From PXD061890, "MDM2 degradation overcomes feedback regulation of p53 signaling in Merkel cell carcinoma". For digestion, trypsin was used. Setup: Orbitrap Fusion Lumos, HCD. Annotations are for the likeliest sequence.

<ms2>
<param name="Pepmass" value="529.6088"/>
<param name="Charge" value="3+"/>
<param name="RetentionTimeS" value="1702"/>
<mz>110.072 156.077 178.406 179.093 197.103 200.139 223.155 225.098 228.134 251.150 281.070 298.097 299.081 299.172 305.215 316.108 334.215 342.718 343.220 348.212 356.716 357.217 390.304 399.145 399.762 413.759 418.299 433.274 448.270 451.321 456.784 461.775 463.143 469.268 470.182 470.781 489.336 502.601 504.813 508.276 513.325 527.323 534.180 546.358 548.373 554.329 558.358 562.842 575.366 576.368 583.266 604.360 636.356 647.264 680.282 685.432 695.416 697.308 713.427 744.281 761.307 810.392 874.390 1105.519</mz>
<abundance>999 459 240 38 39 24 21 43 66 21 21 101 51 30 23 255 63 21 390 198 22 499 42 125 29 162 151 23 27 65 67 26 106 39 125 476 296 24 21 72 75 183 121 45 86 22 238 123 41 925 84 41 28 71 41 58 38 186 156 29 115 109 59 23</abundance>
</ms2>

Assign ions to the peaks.
* 156.077 = y1
* 316.108 = y2
* 463.143 = y3
* 534.180 = y4
* 647.264 = y5
* 761.307 = y6
* 874.390 = y7
* 418.299 = b1
* 489.336 = b2
* 576.368 = b3
* 713.427 = b4
* 357.217 = b4²⁺
* 413.759 = b5²⁺
* 470.781 = b6²⁺
* 527.323 = b7²⁺
* 562.842 = b8²⁺
* 636.356 = b9²⁺
* 298.097 = y2-H2O
* 399.145 = y3-CH4SO
* 470.182 = y4-CH4SO
* 583.266 = y5-CH4SO
* 697.308 = y6-CH4SO
* 744.281 = y6-NH3
* 810.392 = y7-CH4SO
* 1105.519 = y10-CH4SO
* 558.358 = b3-H2O
* 695.416 = b4-H2O
* 348.212 = b4-H2O²⁺
* 461.775 = b6-H2O²⁺
* 554.329 = b8-NH3²⁺
* 390.304 = a1
* 548.373 = a3
* 685.432 = a4
* 508.276 = parent-CH4SO³⁺
* 197.103 = int(SH-CO)
* 200.139 = int(LN-CO)
* 223.155 = int(HL-CO)
* 225.098 = int(SH)
* 228.134 = int(LN)
* 251.150 = int(HL)
* 299.172 = int(NLA)
* 110.072 = imm H
* 305.215 = tag ion

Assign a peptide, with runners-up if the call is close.
[TMTpro]-LASHLNLAM[Oxidation]C[Carbamidomethyl]H [high, 99%]

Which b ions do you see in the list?
b1, b2, b3, b4, b5, b6, b7, b8 and b9.

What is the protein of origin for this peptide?
Peptidyl-prolyl cis-trans isomerase FKBP4 (FKBP4, Q02790), residues 319 to 329.